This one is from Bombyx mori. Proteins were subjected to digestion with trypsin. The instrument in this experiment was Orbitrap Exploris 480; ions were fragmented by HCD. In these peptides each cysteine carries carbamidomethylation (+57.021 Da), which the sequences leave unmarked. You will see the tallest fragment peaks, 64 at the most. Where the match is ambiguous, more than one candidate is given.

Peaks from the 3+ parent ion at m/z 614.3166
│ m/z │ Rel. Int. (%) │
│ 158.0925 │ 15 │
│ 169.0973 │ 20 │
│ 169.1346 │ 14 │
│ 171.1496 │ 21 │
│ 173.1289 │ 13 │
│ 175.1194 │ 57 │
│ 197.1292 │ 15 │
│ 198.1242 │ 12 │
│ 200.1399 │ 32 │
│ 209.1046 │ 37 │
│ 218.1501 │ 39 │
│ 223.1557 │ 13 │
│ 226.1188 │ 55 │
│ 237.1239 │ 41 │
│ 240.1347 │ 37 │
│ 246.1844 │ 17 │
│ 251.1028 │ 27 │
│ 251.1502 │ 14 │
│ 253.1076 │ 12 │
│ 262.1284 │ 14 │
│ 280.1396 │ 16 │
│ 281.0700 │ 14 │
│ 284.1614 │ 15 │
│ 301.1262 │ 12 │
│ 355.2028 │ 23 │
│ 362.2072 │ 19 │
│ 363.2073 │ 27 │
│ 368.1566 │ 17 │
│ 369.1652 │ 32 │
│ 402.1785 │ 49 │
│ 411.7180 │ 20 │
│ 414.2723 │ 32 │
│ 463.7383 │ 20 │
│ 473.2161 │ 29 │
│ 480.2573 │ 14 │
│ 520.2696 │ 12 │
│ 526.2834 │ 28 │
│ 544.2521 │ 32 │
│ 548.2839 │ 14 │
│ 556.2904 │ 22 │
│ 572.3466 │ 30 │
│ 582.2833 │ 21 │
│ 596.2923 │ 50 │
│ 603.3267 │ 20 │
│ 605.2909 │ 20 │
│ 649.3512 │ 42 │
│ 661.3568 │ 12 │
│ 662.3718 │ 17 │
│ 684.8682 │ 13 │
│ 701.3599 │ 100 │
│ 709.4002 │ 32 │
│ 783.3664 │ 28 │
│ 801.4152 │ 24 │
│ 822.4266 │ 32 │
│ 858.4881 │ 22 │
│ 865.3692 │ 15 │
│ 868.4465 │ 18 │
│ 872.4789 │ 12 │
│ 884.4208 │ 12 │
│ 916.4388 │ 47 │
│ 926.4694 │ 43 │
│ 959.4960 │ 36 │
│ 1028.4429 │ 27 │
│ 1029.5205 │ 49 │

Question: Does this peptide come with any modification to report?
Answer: No modification to report.

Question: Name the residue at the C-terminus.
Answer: Lysine (K)

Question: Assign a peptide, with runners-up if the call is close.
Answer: TYHAAPAAVSYHSAPVAK (99%)

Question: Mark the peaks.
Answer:
218.15 y2
414.27 y4
572.35 y6
709.40 y7
355.20 y7^2+
959.50 y9
480.26 y9^2+
649.35 y13^2+
684.87 y14^2+
526.28 y16^3+
402.18 b3
473.22 b4
544.25 b5
200.14 y2-H2O
237.12 a2
240.13 internal AAP
280.14 internal HAA